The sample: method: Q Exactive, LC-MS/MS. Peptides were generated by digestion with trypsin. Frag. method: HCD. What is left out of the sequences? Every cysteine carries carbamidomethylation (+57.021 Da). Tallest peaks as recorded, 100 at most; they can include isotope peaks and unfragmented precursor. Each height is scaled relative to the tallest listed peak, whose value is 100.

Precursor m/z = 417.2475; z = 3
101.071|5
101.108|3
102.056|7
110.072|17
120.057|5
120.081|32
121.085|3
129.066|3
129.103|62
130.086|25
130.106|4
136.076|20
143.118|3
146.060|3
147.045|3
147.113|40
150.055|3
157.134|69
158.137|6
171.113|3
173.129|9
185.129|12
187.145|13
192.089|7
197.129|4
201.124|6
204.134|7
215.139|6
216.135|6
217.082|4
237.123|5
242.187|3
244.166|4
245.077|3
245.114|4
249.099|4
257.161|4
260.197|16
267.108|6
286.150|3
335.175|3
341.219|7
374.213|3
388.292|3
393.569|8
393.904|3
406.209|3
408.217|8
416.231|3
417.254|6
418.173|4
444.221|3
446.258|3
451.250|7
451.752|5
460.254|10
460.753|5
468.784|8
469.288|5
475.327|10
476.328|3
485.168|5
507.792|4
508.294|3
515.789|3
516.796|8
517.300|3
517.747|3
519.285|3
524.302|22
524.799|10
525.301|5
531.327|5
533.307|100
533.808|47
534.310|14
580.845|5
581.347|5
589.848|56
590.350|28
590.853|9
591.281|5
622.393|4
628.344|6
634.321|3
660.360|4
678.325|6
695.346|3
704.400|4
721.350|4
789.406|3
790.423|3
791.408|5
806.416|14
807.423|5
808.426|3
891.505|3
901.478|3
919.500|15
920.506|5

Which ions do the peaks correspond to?
101.108 imm(K) | 102.056 imm(E) | 120.081 imm(F) | 121.085 imm(F) 13C | 129.103 y1-18 | 130.086 y1-17 | 130.106 y1-18 13C | 147.113 y1 | 157.134 a2 | 158.137 a2 13C | 185.129 b2 | 216.135 SK internal | 242.187 y2-18 | 260.197 y2 | 286.150 ER internal | 388.292 y3 | 393.569 y10^3 | 393.904 y10^3 13C | 444.221 ERAS internal | 468.784 y8^2 | 469.288 y8^2 13C | 475.327 y4 | 476.328 y4 13C | 524.302 y9-18^2 | 524.799 y9-18^2 13C | 525.301 y9-18^2 13C2 | 533.307 y9^2 | 533.808 y9^2 13C | 534.310 y9^2 13C2 | 580.845 y10-18^2 | 581.347 y10-18^2 13C | 589.848 y10^2 | 590.350 y10^2 13C | 590.853 y10^2 13C2 | 622.393 y5 | 628.344 b6

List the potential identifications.
ALERASFSKLK
Probability correct: 0.99
Other contenders: -